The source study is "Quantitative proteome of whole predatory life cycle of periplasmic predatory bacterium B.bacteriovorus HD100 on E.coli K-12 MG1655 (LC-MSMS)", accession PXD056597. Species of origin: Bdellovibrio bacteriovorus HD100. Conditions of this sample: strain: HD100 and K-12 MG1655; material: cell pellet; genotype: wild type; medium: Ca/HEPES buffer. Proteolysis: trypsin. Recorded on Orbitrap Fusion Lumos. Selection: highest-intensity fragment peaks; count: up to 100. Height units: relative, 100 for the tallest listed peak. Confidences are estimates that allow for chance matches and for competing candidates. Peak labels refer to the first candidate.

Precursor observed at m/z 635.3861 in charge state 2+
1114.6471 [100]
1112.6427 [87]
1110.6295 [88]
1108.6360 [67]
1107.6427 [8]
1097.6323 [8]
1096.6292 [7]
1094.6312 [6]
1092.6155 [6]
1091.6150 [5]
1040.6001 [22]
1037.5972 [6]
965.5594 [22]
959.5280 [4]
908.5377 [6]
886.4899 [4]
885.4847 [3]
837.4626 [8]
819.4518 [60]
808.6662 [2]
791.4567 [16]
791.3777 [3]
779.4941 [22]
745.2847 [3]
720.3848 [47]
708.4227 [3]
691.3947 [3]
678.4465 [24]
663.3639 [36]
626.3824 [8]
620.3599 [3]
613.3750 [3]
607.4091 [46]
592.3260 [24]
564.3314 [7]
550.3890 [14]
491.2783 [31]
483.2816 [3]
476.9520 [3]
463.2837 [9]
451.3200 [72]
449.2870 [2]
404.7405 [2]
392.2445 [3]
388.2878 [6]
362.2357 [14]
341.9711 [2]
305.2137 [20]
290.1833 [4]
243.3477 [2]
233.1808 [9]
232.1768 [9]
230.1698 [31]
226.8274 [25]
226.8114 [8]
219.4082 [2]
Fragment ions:
* 451.3200 = y1+
* 550.3890 = y2+
* 607.4091 = y3+
* 678.4465 = y4+
* 779.4941 = y5+
* 908.5377 = y6+
* 362.2357 = b1+
* 491.2783 = b2+
* 592.3260 = b3+
* 663.3639 = b4+
* 720.3848 = b5+
* 819.4518 = b6+
* 463.2837 = a2+
* 564.3314 = a3+
* 791.4567 = a6+
* 626.3824 = prec-H2O++
* 305.2137 = intact tag
Peptide call: [TMTpro]-GETAGVK[TMTpro]
Estimated confidence: 99%
Mods: a TMTpro tag on the N-terminus and a TMTpro tag on K7
Theoretical neutral mass: 1268.7585 Da
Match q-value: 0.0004
Source protein: Mevalonate kinase (Bd1628, Q6MMK0)
Species: Bdellovibrio bacteriovorus
Measured neutral mass: 1268.758 Da
Residues whose order the peaks leave open: none